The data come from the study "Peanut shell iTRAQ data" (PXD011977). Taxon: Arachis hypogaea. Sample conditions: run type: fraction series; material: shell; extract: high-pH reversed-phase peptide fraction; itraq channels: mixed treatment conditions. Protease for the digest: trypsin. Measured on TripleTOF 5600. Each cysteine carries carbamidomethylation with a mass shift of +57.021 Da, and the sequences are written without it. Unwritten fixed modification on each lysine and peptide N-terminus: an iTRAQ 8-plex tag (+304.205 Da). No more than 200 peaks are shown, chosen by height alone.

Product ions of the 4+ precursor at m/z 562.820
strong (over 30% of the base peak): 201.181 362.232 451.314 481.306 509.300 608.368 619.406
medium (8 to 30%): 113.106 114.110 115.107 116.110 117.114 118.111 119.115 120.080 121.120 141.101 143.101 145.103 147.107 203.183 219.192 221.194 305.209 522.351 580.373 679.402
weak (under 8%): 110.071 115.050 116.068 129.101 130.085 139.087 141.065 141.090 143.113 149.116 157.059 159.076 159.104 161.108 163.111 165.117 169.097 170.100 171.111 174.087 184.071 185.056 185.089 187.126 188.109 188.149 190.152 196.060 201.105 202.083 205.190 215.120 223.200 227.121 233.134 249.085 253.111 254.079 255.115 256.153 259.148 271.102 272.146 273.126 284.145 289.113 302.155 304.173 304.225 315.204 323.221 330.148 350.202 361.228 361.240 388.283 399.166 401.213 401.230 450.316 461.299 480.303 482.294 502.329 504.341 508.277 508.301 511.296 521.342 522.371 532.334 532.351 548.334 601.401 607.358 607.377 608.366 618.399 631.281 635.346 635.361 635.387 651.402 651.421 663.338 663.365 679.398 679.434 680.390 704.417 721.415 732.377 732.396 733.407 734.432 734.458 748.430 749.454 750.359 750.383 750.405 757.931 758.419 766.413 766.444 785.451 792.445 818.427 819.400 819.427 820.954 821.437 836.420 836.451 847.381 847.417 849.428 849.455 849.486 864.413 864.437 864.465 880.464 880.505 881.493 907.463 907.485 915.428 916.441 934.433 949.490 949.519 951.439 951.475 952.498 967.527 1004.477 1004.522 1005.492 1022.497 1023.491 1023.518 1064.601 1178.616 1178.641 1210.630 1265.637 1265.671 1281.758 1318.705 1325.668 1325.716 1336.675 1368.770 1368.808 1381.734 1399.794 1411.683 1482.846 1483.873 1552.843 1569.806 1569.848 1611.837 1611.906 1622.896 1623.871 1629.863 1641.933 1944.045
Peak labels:
- 113.106: reporter
- 114.110: reporter
- 115.107: reporter
- 116.110: reporter
- 117.114: reporter
- 118.111: reporter
- 119.115: reporter
- 121.120: reporter
- 141.065: internal AS-H2O
- 141.101: internal PA-CO
- 159.076: internal AS
- 169.097: internal PA
- 171.111: internal VA
- 174.087: internal SN-CO
- 184.071: internal SN-H2O
- 202.083: internal SN
- 271.102: internal SNS-H2O
- 289.113: internal SNS
- 305.209: intact tag
- 362.232: b1
- 451.314: y1
- 481.306: a2
- 504.341: y2-H2O
- 509.300: b2
- 522.351: y2
- 548.334: internal KD
- 580.373: a3
- 608.368: b3
- 619.406: y3
- 635.361: internal SKD
- 679.402: b4
- 721.415: internal SNSK
- 734.432: y4
- 748.430: b5-H2O
- 757.931: b9++
- 766.444: b5
- 785.451: y9++
- 820.954: y10++
- 849.455: y5
- 880.464: b6
- 949.490: b7-H2O
- 967.527: b7
- 1281.758: y6
- 1368.808: y7
- 1399.794: b8
- 1482.846: y8
- 1552.843: y9-NH3
- 1569.848: y9
- 1611.837: b10-H2O
- 1622.896: y10-H2O
- 1623.871: y10-NH3
- 1629.863: b10
Match: GFVASNSKDDPAK
Reliability: near certain
Mods: only the fixed ones
Bond coverage: 12 of 12
Precursor neutral mass: 2247.251 Da